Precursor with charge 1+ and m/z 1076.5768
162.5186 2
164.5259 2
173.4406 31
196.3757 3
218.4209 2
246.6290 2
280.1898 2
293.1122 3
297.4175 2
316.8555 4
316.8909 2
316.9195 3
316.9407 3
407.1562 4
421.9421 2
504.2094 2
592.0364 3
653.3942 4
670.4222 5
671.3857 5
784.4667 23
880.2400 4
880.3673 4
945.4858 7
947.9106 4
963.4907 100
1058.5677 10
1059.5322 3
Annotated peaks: 670.4222 is y6, 784.4667 is y7 +N, 293.1122 is b2 +YE, 407.1562 is b3 +N, 504.2094 is b4 +P, 945.4858 is b8, 653.3942 is y6-NH3, 1058.5677 is p-H2O, 1059.5322 is p-NH3
Sequence: YENPVVSRI
Confidence: firm, 99%
Formula: C48H77N13O15; Monoisotopic mass: 1075.5662 Da; Mass error: +3.1 ppm; Intensity explained: 25%; Bonds covered: 4 of 8; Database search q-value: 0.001; Precursor neutral mass: 1075.570 Da

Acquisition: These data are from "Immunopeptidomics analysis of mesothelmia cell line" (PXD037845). The sample analysed here came from Homo sapiens. Enzyme: none (no digestion step). The mass spectrometer used for acquisition was Orbitrap Fusion.